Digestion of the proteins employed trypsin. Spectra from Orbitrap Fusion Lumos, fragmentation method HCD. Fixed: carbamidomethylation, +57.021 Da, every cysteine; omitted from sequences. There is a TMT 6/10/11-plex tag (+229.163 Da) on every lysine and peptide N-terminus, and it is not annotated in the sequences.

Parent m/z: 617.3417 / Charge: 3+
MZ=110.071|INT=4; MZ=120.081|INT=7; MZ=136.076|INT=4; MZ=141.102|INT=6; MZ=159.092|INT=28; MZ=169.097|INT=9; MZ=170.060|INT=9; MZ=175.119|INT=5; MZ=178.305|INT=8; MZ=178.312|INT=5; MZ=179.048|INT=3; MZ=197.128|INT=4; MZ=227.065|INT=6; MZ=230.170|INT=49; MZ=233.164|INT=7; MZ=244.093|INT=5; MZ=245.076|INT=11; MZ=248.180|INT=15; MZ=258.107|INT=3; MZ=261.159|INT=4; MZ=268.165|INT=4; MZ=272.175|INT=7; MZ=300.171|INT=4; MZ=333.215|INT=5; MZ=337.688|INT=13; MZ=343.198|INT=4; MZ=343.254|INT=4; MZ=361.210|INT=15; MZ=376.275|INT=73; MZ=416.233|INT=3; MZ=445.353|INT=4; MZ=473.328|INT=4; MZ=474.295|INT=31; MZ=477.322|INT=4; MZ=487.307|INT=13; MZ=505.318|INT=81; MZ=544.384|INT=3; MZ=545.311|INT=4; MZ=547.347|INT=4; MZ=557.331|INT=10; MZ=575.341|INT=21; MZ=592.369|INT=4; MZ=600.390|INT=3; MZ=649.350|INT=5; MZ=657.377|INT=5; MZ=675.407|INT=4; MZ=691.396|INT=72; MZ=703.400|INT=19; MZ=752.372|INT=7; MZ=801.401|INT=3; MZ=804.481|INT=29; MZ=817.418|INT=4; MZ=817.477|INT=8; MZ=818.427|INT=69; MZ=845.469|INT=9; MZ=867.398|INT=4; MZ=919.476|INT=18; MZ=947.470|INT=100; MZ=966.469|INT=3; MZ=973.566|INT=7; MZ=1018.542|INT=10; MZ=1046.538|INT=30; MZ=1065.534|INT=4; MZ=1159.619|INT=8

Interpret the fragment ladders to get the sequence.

Since the precursor at m/z 617.3417 has charge 3+, its neutral mass is 1849.003 Da.

y series (read from the C-terminus; start 19.018, water plus a proton):
y1 376.275: +357.257 = K(+229.16)
y2 505.318: +129.043 = E
y3 691.396: +186.078 = W
y4 804.481: +113.085 = L/I
End of the y ladder to MH+: 1045.53 = a gap that this step does not resolve

In the b series, reading runs from the N-terminus and begins at a proton (1.007):
b1 361.210: +360.203 = M with the terminal +229.16
b2 474.295: +113.085 = L/I
b3 575.341: +101.046 = T
b4 703.400: +128.059 = Q
b5 818.427: +115.027 = D
b6 947.470: +129.043 = E
b7 1046.538: +99.068 = V
b8 1159.619: +113.081 = L/I
MH+ less water exceeds the last b ion by 672.38, corresponding to a gap that this step does not resolve

With a calculated mass of 1849.006 Da, MLTQDEVLWEK is the matched peptide. The masses do not tell L from I, so that choice is not read from the ladders.

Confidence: 0.99
Peak assignments: 159.092: Imm-W, 227.065: int DE-H2O, 230.170: intact tag, 244.093: int QD, 245.076: int DE, 272.175: int LW-CO, 300.171: int LW, 333.215: a1, 337.688: y3-NH3++, 343.198: int LTQ, 361.210: b1, 376.275: y1, 474.295: b2, 487.307: y2-H2O, 505.318: y2, 547.347: a3, 557.331: b3-H2O, 575.341: b3, 675.407: a4, 691.396: y3, 703.400: b4, 801.401: b5-NH3, 804.481: y4, 818.427: b5, 919.476: a6, 947.470: b6, 1018.542: a7, 1046.538: b7, 1159.619: b8